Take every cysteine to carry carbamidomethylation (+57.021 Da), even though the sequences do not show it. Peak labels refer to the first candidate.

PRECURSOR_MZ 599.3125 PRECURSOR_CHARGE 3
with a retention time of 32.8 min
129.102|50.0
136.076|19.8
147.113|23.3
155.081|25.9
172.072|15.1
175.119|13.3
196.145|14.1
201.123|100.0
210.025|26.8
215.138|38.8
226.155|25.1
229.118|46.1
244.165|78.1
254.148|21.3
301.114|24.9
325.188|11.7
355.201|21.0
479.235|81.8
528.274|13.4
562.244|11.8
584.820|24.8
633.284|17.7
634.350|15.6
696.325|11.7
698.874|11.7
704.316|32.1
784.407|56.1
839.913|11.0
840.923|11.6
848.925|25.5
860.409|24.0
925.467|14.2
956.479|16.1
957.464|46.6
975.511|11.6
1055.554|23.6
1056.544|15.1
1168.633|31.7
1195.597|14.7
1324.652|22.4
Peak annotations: 147.113 (y1 +K); 244.165 (y2 +P); 956.479 (y8); 1055.554 (y9 +V); 528.274 (y9 2+); 1168.633 (y10 +L); 584.820 (y10 2+); 634.350 (y11 2+ +V); 698.874 (y12 2+ +E); 784.407 (y14 2+ +GN); 848.925 (y15 2+ +E); 229.118 (b2 +VE); 129.102 (y1-H2O); 226.155 (y2-H2O); 355.201 (y3-H2O); 839.913 (y15-H2O 2+); 201.123 (a2); 172.072 (internal-GN); 301.114 (internal-EGN)
Candidate: VEGNEVLVTRPNDEPK
Confidence: 0.99
Mods: none
Chemical formula: C76H126N22O28
Matched intensity: 56%
Bond coverage: 9 of 15
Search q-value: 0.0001
Neutral mass: 1794.916 Da

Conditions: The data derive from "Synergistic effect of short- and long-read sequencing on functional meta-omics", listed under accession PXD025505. Proteins co-extracted from frozen feces (Qiagen AllPrep, APP buffer precipitation); 1 µg run into one SDS gel band, in-gel reduction, alkylation and trypsin digestion; nanoLC-MS/MS with a 120 min gradient on a Q Exactive HF, data-dependent top-10. Conditions of this sample: organism: human gut metagenome; material: feces; clinical group: healthy; extract: protein fraction from sequential DNA/RNA/protein extraction, in-gel tryptic digest. Digestion enzyme: trypsin. Tandem mass spectra were obtained on Q Exactive HF.